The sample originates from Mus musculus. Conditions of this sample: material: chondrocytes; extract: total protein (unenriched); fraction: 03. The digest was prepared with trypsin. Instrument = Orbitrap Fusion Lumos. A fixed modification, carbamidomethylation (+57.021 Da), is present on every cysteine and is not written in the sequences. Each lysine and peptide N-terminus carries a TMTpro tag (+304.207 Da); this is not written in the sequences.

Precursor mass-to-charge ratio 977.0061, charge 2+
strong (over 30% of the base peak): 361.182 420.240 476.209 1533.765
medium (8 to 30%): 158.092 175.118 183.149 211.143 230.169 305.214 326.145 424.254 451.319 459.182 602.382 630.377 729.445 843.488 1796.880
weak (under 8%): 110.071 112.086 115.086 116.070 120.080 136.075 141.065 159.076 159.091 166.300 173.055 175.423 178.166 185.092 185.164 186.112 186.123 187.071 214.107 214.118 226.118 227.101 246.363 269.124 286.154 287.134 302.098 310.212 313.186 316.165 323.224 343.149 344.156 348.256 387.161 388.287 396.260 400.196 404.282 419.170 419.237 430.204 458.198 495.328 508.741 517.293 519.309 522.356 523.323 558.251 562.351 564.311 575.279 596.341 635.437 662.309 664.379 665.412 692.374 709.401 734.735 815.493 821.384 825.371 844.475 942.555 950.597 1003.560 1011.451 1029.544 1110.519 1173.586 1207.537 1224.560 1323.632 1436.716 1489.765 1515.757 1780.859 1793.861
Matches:
1. DPIVNVWYSVN[+0.9840]GER [high]
Chemical formula: C82[13C]7H134N20[15N]2O27 | Theoretical neutral mass: 1951.9964 Da | Error: +0.6 ppm | Backbone bonds with an ion: 12 of 13 | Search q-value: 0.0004 | From protein: Eukaryotic translation initiation factor 3 subunit I (Eif3i, Q9QZD9) | Location: 31-44 | Organism: Mus musculus | Order not shown by the fragments: G12-E13
Matched peaks:
112.09: immonium R-NH3
136.08: immonium Y
158.09: y1-NH3
159.08: internal-GE-CO
159.09: immonium W
173.06: internal-N[+0.9840]G
175.12: y1
183.15: internal-PI-CO
186.12: internal-VN-CO
187.07: internal-GE
211.14: internal-PI
214.12: internal-VN
286.15: y2-H2O
287.13: y2-NH3
302.10: internal-N[+0.9840]GE
305.21: whole tag
310.21: internal-PIV
313.19: internal-VNV
344.16: y3-NH3
361.18: y3
400.20: internal-NVW
420.24: b1
424.25: internal-PIVN
458.20: y4-H2O
459.18: y4-NH3
476.21: y4
517.29: b2
523.32: internal-PIVNV
558.25: y5-NH3
575.28: y5
602.38: a3
630.38: b3
662.31: y6
709.40: internal-PIVNVW
729.45: b4
815.49: a5
825.37: y7
843.49: b5
942.56: b6
1011.45: y8
1110.52: y9
1207.54: y10-NH3
1224.56: y10
1323.63: y11
1436.72: y12
1515.76: y13-H2O
1533.77: y13